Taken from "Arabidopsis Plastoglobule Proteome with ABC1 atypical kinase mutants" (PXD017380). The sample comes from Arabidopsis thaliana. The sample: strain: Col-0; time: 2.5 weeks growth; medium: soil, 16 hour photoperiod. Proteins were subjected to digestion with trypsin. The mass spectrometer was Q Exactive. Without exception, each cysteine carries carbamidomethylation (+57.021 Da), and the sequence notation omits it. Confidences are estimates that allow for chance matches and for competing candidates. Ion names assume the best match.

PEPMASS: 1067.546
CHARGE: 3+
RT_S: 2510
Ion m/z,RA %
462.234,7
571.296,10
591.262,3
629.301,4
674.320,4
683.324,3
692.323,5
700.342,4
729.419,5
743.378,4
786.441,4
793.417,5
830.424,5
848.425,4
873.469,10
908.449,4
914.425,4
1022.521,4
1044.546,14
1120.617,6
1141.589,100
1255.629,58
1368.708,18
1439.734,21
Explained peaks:
y12: 1141.589
y13: 1255.629
y15: 1439.734
y14: 1368.708
y11: 1044.546
y12++: 571.296
y9: 873.469
b6: 692.323
y7: 729.419
b8: 848.425
b6-H2O: 674.320
y8: 786.441
Peptide: DIFSQTGVTIGGGIQTDAAINPGNSGGPLLDSK
Confidence: 90%
Theoretical neutral mass: 3199.5997 Da
Bond coverage: 10 of 32